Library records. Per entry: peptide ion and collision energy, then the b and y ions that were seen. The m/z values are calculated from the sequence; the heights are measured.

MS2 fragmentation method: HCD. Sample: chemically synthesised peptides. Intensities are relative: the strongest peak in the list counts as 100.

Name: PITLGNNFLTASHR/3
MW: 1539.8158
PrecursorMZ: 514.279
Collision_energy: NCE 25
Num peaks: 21
175.12 10 y1+
211.14 32 b2+
235.63 3 y4++
286.15 10 y5++
312.19 8 b3+
342.69 14 y6++
399.21 17 y3+
416.23 8 y7++
425.28 3 b4+
470.25 27 y4+
530.27 4 y9++
558.78 21 y10++
571.29 100 y5+
596.34 10 b6+
615.32 24 y11++
665.85 99 y12++
684.38 50 y6+
710.38 38 b7+
722.39 18 y13++
831.45 5 y7+
857.45 18 b8+

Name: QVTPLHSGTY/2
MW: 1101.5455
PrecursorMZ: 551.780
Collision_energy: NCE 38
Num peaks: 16
182.08 100 y1+
228.13 31 b2+
283.13 30 y2+
329.18 11 b3+
338.69 1 b6++
340.15 2 y3+
387.69 15 y7++
410.72 1 b8++
427.18 3 y4+
461.24 3 b9++
564.24 84 y5+
677.33 15 y6+
774.38 41 y7+
875.43 22 y8+
921.48 1 b9+
974.49 1 y9+

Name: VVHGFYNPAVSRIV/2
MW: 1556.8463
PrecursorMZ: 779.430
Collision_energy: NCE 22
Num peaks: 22
199.14 1 b2+
336.20 21 b3+
387.27 1 y3+
393.22 6 b4+
474.30 6 y4+
540.29 8 b5+
573.37 1 y5+
664.35 6 b12++
680.36 100 y12++
703.36 6 b6+
720.89 14 b13++
729.90 9 y13++
741.46 10 y7+
817.40 8 b7+
855.50 7 y8+
985.49 1 b9+
1018.57 10 y9+
1084.56 4 b10+
1165.64 5 y10+
1171.59 1 b11+
1222.66 19 y11+
1359.72 2 y12+

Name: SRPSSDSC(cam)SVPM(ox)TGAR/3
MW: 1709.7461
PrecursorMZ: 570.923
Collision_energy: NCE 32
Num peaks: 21
175.12 3 y1+
244.14 5 b2+
303.18 1 y3+
315.65 4 b6++
324.66 45 y6++
359.16 16 b7++
374.19 1 y7++
404.23 5 y4+
439.18 3 b8++
482.69 5 b9++
515.26 3 b5+
532.23 2 b10++
551.26 5 y5+
630.28 18 b6+
648.31 100 y6+
717.32 11 b7+
747.38 4 y7+
834.41 8 y8+
877.35 6 b8+
964.38 23 b9+
1063.45 9 b10+

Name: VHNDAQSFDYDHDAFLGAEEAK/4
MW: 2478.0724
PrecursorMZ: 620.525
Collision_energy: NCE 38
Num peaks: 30
147.11 38 y1+
218.15 47 y2+
233.61 8 b4++
237.13 85 b2+
269.12 9 b5++
333.15 4 b6++
347.19 17 y3+
351.18 20 b3+
359.19 2 y7++
466.20 48 b4+
476.24 24 y4+
537.24 46 b5+
547.27 16 y5+
594.29 11 y11++
604.29 100 y6+
651.80 5 y12++
665.30 17 b6+
717.38 23 y7+
733.33 7 y13++
752.33 9 b7+
772.81 17 b13++
790.85 10 y14++
808.32 13 b14++
864.45 6 y8+
907.90 7 y16++
935.48 8 y9+
1014.43 4 b9+
1050.51 11 y10+
1187.57 4 y11+
1292.52 3 b11+

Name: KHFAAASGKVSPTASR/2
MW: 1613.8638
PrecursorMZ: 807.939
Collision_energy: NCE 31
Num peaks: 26
175.12 4 y1+
266.16 26 b2+
333.19 3 y3+
413.23 19 b3+
484.27 11 b4+
531.29 11 y5+
555.30 16 b5+
566.31 3 y12++
601.83 4 y13++
618.32 14 y6+
626.34 15 b6+
675.36 42 y14++
713.37 8 b7+
717.39 19 y7+
743.89 100 y15++
770.39 3 b8+
845.48 6 y8+
898.49 6 b9+
902.51 22 y9+
989.54 38 y10+
997.56 5 b10+
1060.57 33 y11+
1084.59 3 b11+
1131.61 33 y12+
1202.65 45 y13+
1349.72 57 y14+

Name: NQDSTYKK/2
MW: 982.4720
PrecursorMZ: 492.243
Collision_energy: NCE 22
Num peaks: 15
147.11 18 y1+
243.11 57 b2+
275.21 6 y2+
358.14 15 b3+
371.19 2 y6++
435.22 29 y7++
438.27 2 y3+
445.17 1 b4+
539.32 5 y4+
546.22 2 b5+
626.35 25 y5+
709.28 4 b6+
741.38 100 y6+
837.37 5 b7+
869.44 4 y7+

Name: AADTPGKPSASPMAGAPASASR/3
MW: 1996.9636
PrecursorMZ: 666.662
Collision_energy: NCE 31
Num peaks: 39
143.08 12 b2+
175.12 5 y1+
258.11 13 b3+
262.15 3 y2+
294.66 27 y6++
330.18 1 y7++
333.19 2 y3+
359.16 22 b4+
420.22 7 y4+
456.21 1 b5+
491.26 10 y5+
508.25 10 y11++
540.77 5 b12++
551.77 3 y12++
588.31 100 y6+
606.29 2 b13++
641.33 3 b7+
641.81 1 b14++
659.35 9 y7+
670.32 4 b15++
679.33 3 y15++
705.84 1 b16++
716.37 60 y8+
738.38 1 b8+
743.38 3 y16++
771.89 1 y17++
787.41 40 y9+
820.41 16 y18++
825.41 1 b9+
870.94 2 y19++
918.45 11 y10+
928.45 3 y20++
983.48 17 b11+
1015.50 10 y11+
1102.53 6 y12+
1211.57 2 b13+
1339.63 1 b15+
1357.65 8 y15+
1410.67 2 b16+

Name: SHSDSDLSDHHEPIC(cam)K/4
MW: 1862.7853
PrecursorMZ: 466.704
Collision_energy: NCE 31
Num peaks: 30
147.11 13 y1+
225.10 75 b2+
257.60 2 b5++
259.14 13 y4++
307.14 54 y2+
307.49 1 y7+++
312.13 10 b3+
315.11 2 b6++
374.84 1 y9+++
392.19 8 y6++
412.53 4 y10+++
420.23 6 y3+
427.16 21 b4+
460.72 35 y7++
482.20 1 b13+++
514.19 20 b5+
517.28 50 y4+
518.23 7 y13+++
518.24 7 y8++
561.75 77 y9++
618.30 21 y10++
629.22 100 b6+
646.32 12 y5+
675.81 5 y11++
719.33 9 y12++
742.30 5 b7+
783.38 21 y6+
920.44 2 y7+
944.36 2 b9+
1081.42 2 b10+

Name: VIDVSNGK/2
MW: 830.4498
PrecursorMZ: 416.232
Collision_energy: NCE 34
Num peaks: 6
147.11 26 y1+
204.13 1 y2+
213.16 9 b2+
328.19 5 b3+
504.28 37 y5+
619.30 100 y6+

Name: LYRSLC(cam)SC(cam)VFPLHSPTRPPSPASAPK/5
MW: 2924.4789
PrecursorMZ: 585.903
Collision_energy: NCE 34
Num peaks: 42
147.11 22 y1+
217.13 9 b3++
244.17 100 y2+
260.65 3 b4++
277.15 4 b2+
315.20 10 y3+
317.19 5 b5++
397.20 10 b6++
402.23 6 y4+
402.56 2 y12+++
426.23 4 y9++
433.26 9 b3+
440.72 4 b7++
473.27 2 y5+
477.26 36 y14+++
514.95 3 y15+++
520.29 28 b4+
520.74 4 b8++
547.30 60 y16+++
554.81 3 y11++
570.32 7 y6+
596.32 48 y17+++
603.34 58 y12++
629.35 7 y18+++
633.37 54 b5+
646.85 72 y13++
682.69 10 y19+++
711.70 8 y20+++
715.38 48 y14++
754.41 3 y8+
771.92 19 y15++
793.40 17 b6+
820.45 65 y16++
851.46 12 y9+
880.43 13 b7+
893.98 23 y17++
943.52 5 y18++
1040.47 8 b8+
1139.53 2 b9+
1205.66 14 y12+
1292.70 7 y13+
1429.75 2 y14+

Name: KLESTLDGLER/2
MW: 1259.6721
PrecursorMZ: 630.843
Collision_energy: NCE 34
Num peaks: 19
175.12 20 y1+
242.19 11 b2+
304.16 3 y2+
371.23 9 b3+
417.25 1 y3+
458.26 2 b4+
474.27 76 y4+
559.31 2 b5+
589.29 16 y5+
672.39 1 b6+
702.38 17 y6+
787.42 5 b7+
803.43 20 y7+
844.44 1 b8+
890.46 56 y8+
957.53 2 b9+
1019.50 100 y9+
1086.57 1 b10+
1132.58 62 y10+

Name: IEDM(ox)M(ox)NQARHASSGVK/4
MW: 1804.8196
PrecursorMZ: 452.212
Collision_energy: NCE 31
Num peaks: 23
147.11 71 y1+
243.13 42 b2+
246.18 9 y2+
303.20 7 y3+
343.19 8 y7++
358.16 9 b3+
390.23 21 y4+
421.24 26 y8++
434.55 6 y12+++
456.75 71 y9++
477.27 34 y5+
483.56 23 y13+++
505.20 3 b4+
520.78 52 y10++
521.90 40 y14+++
548.30 30 y6+
553.91 8 b15+++
564.92 10 y15+++
577.80 100 y11++
629.77 4 b10++
651.32 69 y12++
685.36 20 y7+
782.35 6 y14++